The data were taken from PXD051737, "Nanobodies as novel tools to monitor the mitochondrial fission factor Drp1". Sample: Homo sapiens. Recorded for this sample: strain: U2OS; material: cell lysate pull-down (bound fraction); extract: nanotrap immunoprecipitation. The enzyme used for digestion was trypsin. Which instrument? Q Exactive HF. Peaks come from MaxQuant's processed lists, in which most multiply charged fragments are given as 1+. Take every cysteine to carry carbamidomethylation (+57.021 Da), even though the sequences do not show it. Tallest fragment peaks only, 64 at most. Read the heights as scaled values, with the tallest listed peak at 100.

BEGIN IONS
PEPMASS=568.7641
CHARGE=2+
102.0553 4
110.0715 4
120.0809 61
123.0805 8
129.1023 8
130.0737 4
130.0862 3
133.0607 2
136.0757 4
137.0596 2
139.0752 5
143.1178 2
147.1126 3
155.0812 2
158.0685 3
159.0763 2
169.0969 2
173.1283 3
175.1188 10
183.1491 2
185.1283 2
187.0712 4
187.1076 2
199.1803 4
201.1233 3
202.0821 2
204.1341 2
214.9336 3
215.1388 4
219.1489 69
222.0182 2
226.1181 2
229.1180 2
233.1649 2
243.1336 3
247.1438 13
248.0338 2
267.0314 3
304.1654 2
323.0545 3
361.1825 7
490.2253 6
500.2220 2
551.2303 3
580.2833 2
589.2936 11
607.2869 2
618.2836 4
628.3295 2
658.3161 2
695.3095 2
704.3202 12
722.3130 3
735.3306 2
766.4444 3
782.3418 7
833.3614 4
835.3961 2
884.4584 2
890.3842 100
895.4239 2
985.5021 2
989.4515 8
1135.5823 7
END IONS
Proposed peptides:
1. FVGQ(+0.98)DVEGER - 0.99
Precursor error: -0.8 ppm
Intensity explained: 69%
Bond coverage: 9 of 9
From protein: CTP synthase 1 (CTPS1, P17812)
Protein positions: 499-508
Neutral mass: 1135.514 Da
Fragment annotation:
mz,ion
102.0553,imm E
120.0809,imm F
159.0763,int(GQ(+0.98)-28)
175.1188,y(1)
187.0712,int(GQ(+0.98))
201.1233,int(VE-28)
219.1489,a(2)
229.1180,int(VE)
247.1438,b(2)
304.1654,b(3)
361.1825,y(3)
490.2253,y(4)
589.2936,y(5)
704.3202,y(6)
833.3614,b(8)
890.3842,y(8)
989.4515,y(9)